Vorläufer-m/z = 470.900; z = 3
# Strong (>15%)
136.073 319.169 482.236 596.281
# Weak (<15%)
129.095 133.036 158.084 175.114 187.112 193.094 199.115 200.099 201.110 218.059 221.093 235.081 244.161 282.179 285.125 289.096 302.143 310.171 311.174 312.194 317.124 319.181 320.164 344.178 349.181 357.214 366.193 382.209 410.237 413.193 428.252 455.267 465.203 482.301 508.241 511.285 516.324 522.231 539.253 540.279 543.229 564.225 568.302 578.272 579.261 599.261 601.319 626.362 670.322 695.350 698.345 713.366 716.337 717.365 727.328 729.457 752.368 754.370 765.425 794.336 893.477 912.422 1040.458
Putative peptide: VSLAGAC[Carbamidomethyl]GVGGYGSR - near certain, 99%
Elemental formula: C58H95N19O20S; Calculated mass: 1409.6721 Da; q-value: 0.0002; Protein: Keratin, type II cytoskeletal 5 (KRT5, P13647); Position in protein: 49-63; Taxon: Homo sapiens; Neutral mass: 1409.678 Da; Residues whose order the peaks leave open: V1-A4, A6-C7, G13-R15
Peak assignments: 319.169 (y(3)), 482.236 (y(4)), 539.253 (y(5)), 596.281 (y(6)), 695.350 (y(7)), 752.368 (y(8)), 1040.458 (y(11)), 428.252 (b(5)), 716.337 (b(8)), 302.143 (y(3)-NH3), 465.203 (y(4)-NH3), 522.231 (y(5)-NH3), 578.272 (y(6)-H2O), 579.261 (y(6)-NH3), 282.179 (b(3)-H2O), 410.237 (b(5)-H2O), 218.059 (int(C[Carbamidomethyl]G)), 221.093 (int(GY)), 289.096 (int(GAC[Carbamidomethyl])), 136.073 (Y immonium)

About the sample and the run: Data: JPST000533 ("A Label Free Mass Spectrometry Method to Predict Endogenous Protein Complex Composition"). Organism of origin: Arabidopsis thaliana. Leaf soluble proteins enriched by differential centrifugation, RuBisCO depleted, native SEC or mixed-bed IEX fractionation; fractions acetone precipitated, urea denatured, trypsin digested; label-free LC-MS/MS on TripleTOF 5600 (profiling) or Q Exactive (mutant SEC, CoIP). The proteins were cleaved with trypsin.